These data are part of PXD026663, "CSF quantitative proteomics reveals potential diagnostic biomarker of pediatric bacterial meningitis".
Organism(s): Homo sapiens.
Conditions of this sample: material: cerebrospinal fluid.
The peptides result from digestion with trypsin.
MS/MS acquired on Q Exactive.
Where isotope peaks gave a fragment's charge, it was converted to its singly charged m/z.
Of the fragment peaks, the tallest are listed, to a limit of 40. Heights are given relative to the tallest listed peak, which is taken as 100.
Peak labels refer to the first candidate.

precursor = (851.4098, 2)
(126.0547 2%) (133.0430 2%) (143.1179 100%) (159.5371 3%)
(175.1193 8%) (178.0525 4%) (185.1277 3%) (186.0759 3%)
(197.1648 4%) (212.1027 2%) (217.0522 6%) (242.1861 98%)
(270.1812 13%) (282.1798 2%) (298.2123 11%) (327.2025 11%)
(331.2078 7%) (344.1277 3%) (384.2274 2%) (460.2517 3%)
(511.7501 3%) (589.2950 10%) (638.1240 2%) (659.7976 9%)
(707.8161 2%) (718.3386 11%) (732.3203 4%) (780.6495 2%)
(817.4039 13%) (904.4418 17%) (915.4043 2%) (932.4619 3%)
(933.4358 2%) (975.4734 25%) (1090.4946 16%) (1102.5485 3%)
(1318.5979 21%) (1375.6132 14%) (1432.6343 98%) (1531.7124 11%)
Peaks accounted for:
- a1, 143.1179
- y1, 175.1193
- int(GGP), 212.1027
- a2, 242.1861
- b2, 270.1812
- b3, 327.2025
- y3, 331.2078
- int(PMD), 344.1277
- b4, 384.2274
- y4, 460.2517
- y5, 589.2950
- y12++, 659.7976
- y14-H2O++, 707.8161
- y6, 718.3386
- y7, 817.4039
- y8, 904.4418
- y9, 975.4734
- y10, 1090.4946
- y12, 1318.5979
- y13, 1375.6132
- y14, 1432.6343
- y15, 1531.7124
Rank 1: [Carbamidomethyl]-LVGGPMDASVEEEGVR (more likely than not, 80%)
Measured neutral mass: 1700.805 Da